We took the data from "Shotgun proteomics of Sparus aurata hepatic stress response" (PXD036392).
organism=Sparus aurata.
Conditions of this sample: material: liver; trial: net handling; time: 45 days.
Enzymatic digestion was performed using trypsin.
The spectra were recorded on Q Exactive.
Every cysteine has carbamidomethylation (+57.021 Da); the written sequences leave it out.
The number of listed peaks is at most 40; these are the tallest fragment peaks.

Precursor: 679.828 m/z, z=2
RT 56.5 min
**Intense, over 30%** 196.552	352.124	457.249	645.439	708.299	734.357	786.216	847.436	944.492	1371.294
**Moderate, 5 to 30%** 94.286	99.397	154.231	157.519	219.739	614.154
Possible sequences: {"ENGNPLGAMTAQR": "90%"}
Mods: none
Molecular formula: C54H91N19O20S
Monoisotopic mass: 1357.6408 Da
Intensity explained: 43%
Bond coverage: 3 of 12
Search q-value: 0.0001
Organism: Sparus aurata
Observed mass: 1357.641 Da
Order taken from the database: E1-N4, G7-R13
Annotated peaks:
m/z 457.249: y4-H2O
m/z 734.357: y7
m/z 847.436: y8
m/z 944.492: y9